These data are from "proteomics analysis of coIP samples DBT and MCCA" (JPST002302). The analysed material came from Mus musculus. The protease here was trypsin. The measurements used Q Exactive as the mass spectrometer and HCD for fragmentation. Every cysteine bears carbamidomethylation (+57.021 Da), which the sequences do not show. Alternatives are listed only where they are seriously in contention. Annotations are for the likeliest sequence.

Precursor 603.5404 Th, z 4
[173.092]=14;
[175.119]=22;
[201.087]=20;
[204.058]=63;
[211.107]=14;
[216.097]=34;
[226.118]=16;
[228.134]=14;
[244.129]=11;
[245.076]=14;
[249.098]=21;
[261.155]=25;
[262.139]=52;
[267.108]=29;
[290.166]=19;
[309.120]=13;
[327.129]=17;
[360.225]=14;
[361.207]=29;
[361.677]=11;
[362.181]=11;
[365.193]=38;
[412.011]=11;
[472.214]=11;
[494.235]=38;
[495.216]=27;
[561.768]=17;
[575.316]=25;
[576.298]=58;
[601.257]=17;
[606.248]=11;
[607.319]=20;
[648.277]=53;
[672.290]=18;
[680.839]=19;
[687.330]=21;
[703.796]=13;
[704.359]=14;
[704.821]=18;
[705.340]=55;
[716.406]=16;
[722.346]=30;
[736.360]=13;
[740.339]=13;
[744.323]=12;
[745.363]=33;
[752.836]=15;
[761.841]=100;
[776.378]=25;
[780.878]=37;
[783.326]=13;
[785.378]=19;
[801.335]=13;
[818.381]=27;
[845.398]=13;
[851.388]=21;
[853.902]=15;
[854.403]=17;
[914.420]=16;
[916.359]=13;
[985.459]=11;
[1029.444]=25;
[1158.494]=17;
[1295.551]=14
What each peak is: 262.139 y2 +N[+0.9840]K | 361.207 y3 +V | 576.298 y5 +SQ | 705.340 y6 +E | 776.378 y7 +A | 680.839 y12++ | 745.363 y13++ +E | 780.878 y14++ +A | 845.398 y15++ +E | 228.134 b2 +VQ | 365.193 b3 +H | 494.235 b4 +E | 607.319 b5 +L | 722.346 b6 +D | 361.677 b6++ | 851.388 b7 +E | 761.841 b13++ | 818.381 b14++ +I | 853.902 b15++ +A | 244.129 y2-H2O | 687.330 y6-H2O | 736.360 y13-H2O++ | 211.107 b2-NH3 | 752.836 b13-H2O++ | 173.092 EA-CO internal | 201.087 EA internal | 216.097 SQ internal | 245.076 DE internal | 249.098 HE-H2O internal | 267.108 HE internal | 472.214 ERAD internal | 495.216 HELD internal | 854.403 b15++ isotope
Candidate: VQHELDEAEERADIAESQVN[+0.9840]K
Match probability: 50%
Lower-ranked matches: VQHELDEAEERADIAESQ[+0.9840]VNK 45%
The peaks do not settle the modification site.
Precursor neutral mass: 2410.132 Da